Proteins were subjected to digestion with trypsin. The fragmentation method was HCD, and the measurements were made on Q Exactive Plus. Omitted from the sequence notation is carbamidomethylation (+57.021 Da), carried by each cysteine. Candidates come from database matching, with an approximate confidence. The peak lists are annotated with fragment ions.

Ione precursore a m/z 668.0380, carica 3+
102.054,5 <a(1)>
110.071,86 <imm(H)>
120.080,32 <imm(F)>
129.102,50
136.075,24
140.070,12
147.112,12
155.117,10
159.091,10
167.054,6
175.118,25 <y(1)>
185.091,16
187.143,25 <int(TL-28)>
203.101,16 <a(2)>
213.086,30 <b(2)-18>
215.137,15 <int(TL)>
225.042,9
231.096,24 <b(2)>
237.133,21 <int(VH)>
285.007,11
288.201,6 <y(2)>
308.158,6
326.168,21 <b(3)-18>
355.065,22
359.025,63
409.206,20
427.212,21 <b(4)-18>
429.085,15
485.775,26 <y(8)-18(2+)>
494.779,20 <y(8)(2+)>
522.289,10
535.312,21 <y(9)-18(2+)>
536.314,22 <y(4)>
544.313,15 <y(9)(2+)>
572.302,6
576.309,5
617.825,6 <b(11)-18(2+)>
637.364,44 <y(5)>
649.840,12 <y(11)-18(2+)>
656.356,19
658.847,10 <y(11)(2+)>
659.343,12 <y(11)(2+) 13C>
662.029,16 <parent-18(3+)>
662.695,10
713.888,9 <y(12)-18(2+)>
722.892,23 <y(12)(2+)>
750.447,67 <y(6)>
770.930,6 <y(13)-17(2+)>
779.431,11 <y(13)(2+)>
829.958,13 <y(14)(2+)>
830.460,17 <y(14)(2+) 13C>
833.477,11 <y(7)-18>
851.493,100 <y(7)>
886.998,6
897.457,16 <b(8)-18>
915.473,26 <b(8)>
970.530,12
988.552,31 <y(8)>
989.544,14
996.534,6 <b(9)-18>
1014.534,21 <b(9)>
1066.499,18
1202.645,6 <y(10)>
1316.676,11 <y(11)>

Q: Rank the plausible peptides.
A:
  ETLTLKNDVHTLTFTLR: 99%

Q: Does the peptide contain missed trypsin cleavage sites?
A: 1 skipped, after K6.